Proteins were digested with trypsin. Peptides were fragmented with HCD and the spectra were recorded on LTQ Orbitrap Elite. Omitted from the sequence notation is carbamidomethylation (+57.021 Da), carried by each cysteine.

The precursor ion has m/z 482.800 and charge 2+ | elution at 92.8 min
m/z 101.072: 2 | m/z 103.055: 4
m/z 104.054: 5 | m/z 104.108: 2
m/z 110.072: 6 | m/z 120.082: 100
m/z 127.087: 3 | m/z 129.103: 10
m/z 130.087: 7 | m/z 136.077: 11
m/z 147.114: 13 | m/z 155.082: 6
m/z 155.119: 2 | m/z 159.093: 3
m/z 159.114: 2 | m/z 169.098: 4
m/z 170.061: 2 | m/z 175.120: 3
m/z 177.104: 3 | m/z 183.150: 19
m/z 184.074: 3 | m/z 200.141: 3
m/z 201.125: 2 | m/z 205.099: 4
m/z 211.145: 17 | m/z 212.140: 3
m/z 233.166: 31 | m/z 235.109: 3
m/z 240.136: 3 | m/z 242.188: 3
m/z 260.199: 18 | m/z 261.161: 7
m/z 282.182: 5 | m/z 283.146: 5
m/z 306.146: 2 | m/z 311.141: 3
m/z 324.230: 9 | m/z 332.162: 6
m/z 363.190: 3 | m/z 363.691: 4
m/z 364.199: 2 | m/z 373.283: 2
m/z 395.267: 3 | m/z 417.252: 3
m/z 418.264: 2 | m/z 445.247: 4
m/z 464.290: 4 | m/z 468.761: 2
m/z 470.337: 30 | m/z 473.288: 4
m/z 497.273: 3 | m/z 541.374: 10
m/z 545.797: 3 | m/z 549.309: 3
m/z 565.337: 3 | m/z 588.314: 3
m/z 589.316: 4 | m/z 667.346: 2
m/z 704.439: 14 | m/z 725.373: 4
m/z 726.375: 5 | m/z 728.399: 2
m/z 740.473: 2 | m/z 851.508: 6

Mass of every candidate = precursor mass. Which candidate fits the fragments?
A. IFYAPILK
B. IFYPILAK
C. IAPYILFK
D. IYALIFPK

Best fit: A
How many b and y ions match? 8 for A, 5 for B, 4 for C and 2 for D.

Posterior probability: 0.99
Fragment ions: Imm-F 120.08, y(1)-H2O 129.10, y(1)-NH3 130.09, Imm-Y 136.08, y(1) 147.11, int(AP) 169.10, int(PI-CO) 183.15, int(PI) 211.15, a(2) 233.17, int(YA) 235.11, y(2)-H2O 242.19, y(2) 260.20, b(2) 261.16, int(API) 282.18, int(FY-CO) 283.15, int(FY) 311.14, int(PIL) 324.23, int(YAP) 332.16, y(3) 373.28, int(APIL) 395.27, int(YAPI) 445.25, y(4) 470.34, y(5) 541.37, y(6) 704.44, y(7) 851.51